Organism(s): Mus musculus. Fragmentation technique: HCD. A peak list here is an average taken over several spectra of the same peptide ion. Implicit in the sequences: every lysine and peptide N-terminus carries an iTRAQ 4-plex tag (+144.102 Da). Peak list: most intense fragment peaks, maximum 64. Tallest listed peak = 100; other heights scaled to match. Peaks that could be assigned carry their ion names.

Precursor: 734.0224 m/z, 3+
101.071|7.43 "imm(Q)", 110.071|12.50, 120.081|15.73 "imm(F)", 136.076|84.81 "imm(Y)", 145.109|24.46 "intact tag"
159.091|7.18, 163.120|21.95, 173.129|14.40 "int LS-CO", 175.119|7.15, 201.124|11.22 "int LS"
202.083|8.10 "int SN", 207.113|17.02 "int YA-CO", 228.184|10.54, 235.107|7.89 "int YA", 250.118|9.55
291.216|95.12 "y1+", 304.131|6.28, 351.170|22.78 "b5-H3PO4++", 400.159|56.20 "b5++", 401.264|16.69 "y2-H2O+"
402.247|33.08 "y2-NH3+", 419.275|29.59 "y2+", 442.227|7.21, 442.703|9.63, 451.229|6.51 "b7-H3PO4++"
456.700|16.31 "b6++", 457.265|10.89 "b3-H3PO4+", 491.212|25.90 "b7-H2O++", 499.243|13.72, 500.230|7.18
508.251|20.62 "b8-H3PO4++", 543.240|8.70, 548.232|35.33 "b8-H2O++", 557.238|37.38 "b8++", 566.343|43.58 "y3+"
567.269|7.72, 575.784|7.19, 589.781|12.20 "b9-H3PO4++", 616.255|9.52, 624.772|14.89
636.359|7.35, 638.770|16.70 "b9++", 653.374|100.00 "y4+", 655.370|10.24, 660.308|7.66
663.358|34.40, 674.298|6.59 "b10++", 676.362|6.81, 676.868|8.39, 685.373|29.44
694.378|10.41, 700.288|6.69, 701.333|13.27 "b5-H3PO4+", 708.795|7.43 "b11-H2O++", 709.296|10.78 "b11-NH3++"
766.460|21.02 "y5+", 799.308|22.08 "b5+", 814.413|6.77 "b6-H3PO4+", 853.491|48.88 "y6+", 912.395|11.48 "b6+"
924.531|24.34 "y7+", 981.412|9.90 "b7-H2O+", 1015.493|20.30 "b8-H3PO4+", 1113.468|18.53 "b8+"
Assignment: RSS[+79.9663]EDLSNYASISFQK
How sure: fair
Other candidates: RS[+79.9663]SEDLSNYASISFQK (speculative)
Same sequence; the site is what is uncertain.
Protein match: Insulin receptor substrate 1 (Irs1, P35569)
Species: Mus musculus